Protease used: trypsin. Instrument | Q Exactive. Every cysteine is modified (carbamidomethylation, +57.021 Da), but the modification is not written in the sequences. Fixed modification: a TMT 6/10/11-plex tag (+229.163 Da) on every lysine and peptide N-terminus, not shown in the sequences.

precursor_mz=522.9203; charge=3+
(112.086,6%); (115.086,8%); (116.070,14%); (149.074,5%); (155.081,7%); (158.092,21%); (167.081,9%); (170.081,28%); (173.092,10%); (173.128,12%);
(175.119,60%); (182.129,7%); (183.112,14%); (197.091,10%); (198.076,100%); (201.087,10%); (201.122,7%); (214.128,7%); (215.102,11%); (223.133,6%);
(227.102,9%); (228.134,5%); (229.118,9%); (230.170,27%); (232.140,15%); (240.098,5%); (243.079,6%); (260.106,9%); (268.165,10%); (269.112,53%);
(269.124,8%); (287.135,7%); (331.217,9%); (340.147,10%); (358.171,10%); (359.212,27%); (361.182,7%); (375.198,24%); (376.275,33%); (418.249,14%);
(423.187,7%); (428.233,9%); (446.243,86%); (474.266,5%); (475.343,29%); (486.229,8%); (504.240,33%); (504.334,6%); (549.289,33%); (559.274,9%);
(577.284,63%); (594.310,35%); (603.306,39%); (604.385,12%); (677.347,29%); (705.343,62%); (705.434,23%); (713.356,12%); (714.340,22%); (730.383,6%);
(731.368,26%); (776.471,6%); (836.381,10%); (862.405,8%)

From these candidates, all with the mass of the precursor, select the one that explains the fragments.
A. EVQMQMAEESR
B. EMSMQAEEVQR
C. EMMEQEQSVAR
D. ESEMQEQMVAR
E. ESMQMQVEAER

E; ESMQMQVEAER. Matched b and y ions: 2 for A, 5 for B, 2 for C, 3 for D and 11 for E.

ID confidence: almost certain
Peak labels: imm(R-NH3) (112.086); y1-NH3 (158.092); int(EA-CO) (173.092); y1 (175.119); int(EA) (201.087); int(VE-CO) (201.122); int(QV) (228.134); int(VE) (229.118); whole tag (230.170); int(MQ) (260.106); y2-NH3 (287.135); a1 (331.217); y3-NH3 (358.171); b1 (359.212); y3 (375.198); a2 (418.249); b2-H2O (428.233); b2 (446.243); y4-H2O (486.229); y4 (504.240); a3 (549.289); b3-H2O (559.274); b3 (577.284); y5 (603.306); a4 (677.347); b4 (705.343); y6-H2O (713.356); y6-NH3 (714.340); y6 (731.368); b5 (836.381); y7 (862.405)